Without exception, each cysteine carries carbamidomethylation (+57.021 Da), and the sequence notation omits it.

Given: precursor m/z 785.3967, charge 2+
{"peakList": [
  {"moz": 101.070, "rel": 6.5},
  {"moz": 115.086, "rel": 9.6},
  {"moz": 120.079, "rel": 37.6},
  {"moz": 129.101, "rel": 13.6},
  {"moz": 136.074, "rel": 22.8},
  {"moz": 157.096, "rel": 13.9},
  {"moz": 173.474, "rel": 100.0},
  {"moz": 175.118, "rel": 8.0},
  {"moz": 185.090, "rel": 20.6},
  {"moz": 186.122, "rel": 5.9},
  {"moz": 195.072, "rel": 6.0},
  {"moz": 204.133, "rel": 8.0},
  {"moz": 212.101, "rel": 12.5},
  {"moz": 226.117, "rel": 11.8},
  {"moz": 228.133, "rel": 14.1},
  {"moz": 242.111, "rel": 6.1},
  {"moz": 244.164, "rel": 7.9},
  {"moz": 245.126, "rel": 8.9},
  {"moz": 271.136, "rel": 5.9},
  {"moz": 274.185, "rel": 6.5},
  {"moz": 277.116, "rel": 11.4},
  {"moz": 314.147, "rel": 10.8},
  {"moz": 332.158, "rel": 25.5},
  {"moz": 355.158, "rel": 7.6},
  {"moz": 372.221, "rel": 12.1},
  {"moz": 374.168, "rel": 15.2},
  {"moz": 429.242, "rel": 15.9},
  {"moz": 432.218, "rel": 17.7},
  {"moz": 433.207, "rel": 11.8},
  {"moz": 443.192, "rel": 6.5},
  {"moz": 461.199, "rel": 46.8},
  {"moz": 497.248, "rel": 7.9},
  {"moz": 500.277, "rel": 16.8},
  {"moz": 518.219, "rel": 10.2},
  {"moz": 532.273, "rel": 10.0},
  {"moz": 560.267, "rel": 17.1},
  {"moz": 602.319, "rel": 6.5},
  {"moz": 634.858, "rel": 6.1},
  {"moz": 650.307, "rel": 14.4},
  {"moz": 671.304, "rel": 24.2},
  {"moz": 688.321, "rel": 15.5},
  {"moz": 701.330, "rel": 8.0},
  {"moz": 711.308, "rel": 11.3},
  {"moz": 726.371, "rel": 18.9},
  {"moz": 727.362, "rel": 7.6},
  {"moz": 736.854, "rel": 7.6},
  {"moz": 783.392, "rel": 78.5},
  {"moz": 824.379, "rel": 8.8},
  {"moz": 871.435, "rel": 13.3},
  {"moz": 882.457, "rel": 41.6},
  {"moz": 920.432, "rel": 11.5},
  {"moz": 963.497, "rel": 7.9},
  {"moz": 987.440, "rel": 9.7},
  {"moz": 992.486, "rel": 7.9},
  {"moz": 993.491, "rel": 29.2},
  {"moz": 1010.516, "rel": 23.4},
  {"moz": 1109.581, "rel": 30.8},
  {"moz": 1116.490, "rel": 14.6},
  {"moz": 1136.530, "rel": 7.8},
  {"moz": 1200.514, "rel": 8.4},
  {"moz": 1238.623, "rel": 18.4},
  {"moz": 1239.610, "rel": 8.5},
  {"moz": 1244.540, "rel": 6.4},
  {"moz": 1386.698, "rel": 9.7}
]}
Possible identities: {"SPFEVQVGPEAGPQK": "almost certain, 99%"}
PTMs: none | Theoretical neutral mass: 1568.7835 Da | Error: -2.9 ppm | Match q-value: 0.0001 | Protein's organism: Labeo rohita | Precursor neutral mass: 1568.779 Da | Residues the ladder does not order: S1-P2, P9-E10, P13-K15
Assigned peaks:
mz,ion
372.221,y(3) +PQK
429.242,y(4) +G
500.277,y(5) +A
726.371,y(7) +PE
783.392,y(8) +G
882.457,y(9) +V
1010.516,y(10) +Q
1109.581,y(11) +V
1238.623,y(12) +E
185.090,b(2) +SP
332.158,b(3) +F
461.199,b(4) +E
560.267,b(5) +V
688.321,b(6) +Q
129.101,y(1)-H2O
993.491,y(10)-NH3
497.248,y(10)-NH3++
314.147,b(3)-H2O
443.192,b(4)-H2O
671.304,b(6)-NH3
157.096,a(2)
433.207,a(4)
532.273,a(5)
226.117,internal PQ
228.133,internal VQ
245.126,internal PF
277.116,internal FE
355.158,internal GPEA
374.168,internal PFE
101.070,imm(Q)
120.079,imm(F)

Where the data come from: The sample was obtained from Labeo rohita. The peptides result from digestion with trypsin. Fragment spectra were generated by HCD and measured on Orbitrap Fusion.